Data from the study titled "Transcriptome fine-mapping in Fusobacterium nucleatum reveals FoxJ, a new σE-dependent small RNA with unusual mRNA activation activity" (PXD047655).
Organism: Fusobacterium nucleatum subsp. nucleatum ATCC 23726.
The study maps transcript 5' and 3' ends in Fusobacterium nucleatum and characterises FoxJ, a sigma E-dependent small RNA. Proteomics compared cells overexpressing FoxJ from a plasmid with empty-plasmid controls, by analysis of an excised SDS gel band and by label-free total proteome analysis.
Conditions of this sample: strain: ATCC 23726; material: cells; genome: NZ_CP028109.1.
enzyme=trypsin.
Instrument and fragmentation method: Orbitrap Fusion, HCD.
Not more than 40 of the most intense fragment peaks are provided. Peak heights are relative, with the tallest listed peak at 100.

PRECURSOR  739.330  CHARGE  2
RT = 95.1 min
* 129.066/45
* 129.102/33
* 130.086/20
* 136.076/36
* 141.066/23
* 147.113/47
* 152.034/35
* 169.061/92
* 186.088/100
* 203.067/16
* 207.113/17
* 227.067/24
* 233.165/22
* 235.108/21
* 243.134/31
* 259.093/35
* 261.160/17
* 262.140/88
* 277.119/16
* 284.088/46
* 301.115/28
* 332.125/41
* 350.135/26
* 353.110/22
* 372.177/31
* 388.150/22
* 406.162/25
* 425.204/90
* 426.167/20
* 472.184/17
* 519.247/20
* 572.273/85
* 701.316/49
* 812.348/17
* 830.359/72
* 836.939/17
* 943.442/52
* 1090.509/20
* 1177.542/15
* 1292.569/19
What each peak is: 147.11 [y1+], 262.14 [y2+], 425.20 [y3+], 572.27 [y4+], 701.32 [y5+], 830.36 [y6+], 943.44 [y7+], 1090.51 [y8+], 1177.54 [y9+], 1292.57 [y10+], 186.09 [b2+], 301.12 [b3+], 388.15 [b4+], 129.10 [y1-H2O+], 130.09 [y1-NH3+], 812.35 [y6-H2O+], 169.06 [b2-NH3+], 284.09 [b3-NH3+], 203.07 [internal DS], 207.11 [internal SF-CO], 233.17 [internal FI-CO], 235.11 [internal SF], 243.13 [internal IE], 259.09 [internal EE], 261.16 [internal FI], 277.12 [internal EF], 332.13 [internal DSF-H2O], 350.14 [internal DSF], 372.18 [internal IEE], 406.16 [internal EEF], 426.17 [internal FYD], 519.25 [internal FIEE], 136.08 [immonium Y]
Proposed sequence: GQDSFIEEFYDK, high
Modifications: none
Calculated mass: 1476.6409 Da
Matched intensity: 87%
Bond coverage: 10 of 11
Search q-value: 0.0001